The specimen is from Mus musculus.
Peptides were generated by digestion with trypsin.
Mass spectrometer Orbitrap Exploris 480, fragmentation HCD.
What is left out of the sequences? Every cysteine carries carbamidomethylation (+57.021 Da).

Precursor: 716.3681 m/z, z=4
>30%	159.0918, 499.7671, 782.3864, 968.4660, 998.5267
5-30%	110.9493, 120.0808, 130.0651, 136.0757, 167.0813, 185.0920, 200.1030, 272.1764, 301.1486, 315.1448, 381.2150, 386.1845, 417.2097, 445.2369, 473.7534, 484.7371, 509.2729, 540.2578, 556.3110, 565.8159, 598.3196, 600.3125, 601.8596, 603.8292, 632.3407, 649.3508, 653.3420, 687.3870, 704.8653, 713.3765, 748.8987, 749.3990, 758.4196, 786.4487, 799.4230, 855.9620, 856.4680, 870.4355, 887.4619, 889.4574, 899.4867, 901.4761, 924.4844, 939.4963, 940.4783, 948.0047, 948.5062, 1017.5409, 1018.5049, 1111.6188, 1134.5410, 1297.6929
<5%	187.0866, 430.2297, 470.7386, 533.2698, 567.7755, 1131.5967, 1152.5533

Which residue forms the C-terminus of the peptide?
Lysine, symbol K.

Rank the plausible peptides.
VMTHALEWPSLTAQWLPDVTRPEGK
Confidence: good, 90%
Lower-ranked matches: none close

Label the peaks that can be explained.
Imm-W 159.0918, int(PS-H2O) 167.0813, int(PS) 185.0920, int(AQ) 200.1030, int(TAQ) 301.1486, int(QW) 315.1448, int(AQW) 386.1845, y4 430.2297, b8++ 484.7371, y9++ 499.7671, b9++ 533.2698, b5 540.2578, y10++ 556.3110, b10-H2O++ 567.7755, int(PSLTAQ) 598.3196, y17+++ 632.3407, y11++ 649.3508, b6 653.3420, y6 687.3870, y12-NH3++ 704.8653, y12++ 713.3765, y13++ 748.8987, y13++ M+1 749.3990, b7 782.3864, y7 786.4487, y14++ 799.4230, y15++ 855.9620, y15++ M+1 856.4680, y16++ 899.4867, y8 901.4761, y17-NH3++ 939.4963, a8 940.4783, y17++ 948.0047, y17++ M+1 948.5062, b8 968.4660, y9 998.5267, y10 1111.6188, b10-H2O 1134.5410, b10 1152.5533, y11 1297.6929

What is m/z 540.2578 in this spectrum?
At m/z 540.2578 the ion is b5, which denotes the first 5 residues (VMTHA), charge 1+.

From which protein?
Histone-binding protein RBBP4 (Rbbp4, Q60972), residues 35 to 59.

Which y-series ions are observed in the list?
y4, y6, y7, y8, y9, y10, y11, y12, y13, y14, y15, y16 and y17.

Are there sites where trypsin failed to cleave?
None.